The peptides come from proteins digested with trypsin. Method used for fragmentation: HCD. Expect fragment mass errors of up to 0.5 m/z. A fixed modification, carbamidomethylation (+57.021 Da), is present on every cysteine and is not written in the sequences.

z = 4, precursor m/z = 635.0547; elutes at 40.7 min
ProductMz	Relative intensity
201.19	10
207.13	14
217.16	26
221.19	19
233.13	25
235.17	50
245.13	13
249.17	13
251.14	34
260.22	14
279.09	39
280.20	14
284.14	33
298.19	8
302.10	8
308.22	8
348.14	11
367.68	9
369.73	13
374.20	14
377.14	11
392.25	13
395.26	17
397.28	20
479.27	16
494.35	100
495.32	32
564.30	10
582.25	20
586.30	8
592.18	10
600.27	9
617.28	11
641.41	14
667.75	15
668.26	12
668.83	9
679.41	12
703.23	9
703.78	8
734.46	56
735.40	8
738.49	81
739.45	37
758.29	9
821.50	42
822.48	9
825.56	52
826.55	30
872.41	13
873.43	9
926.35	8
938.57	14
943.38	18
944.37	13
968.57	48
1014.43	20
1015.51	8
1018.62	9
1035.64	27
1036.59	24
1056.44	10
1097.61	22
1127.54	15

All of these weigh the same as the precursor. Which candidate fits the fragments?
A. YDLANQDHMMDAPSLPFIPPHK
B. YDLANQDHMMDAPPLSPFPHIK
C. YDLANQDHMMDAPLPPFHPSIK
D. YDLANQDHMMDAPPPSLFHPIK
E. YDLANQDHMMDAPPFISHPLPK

Candidate B, YDLANQDHMMDAPPLSPFPHIK. b and y ions matched in the spectrum: 10 for A, 14 for B, 9 for C, 10 for D and 8 for E.

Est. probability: 99%
Peak identities: 260.22 is y2; 397.28 is y3; 494.35 is y4; 641.41 is y5; 738.49 is y6; 369.73 is y6++; 825.56 is y7; 938.57 is y8; 1035.64 is y9; 279.09 is b2; 392.25 is b3; 479.27 is b8++; 667.75 is b11++; 703.23 is b12++; 1018.62 is y9-NH3; 374.20 is b3-H2O; 251.14 is a2; 495.32 is y4 13C; 739.45 is y6 13C; 826.55 is y7 13C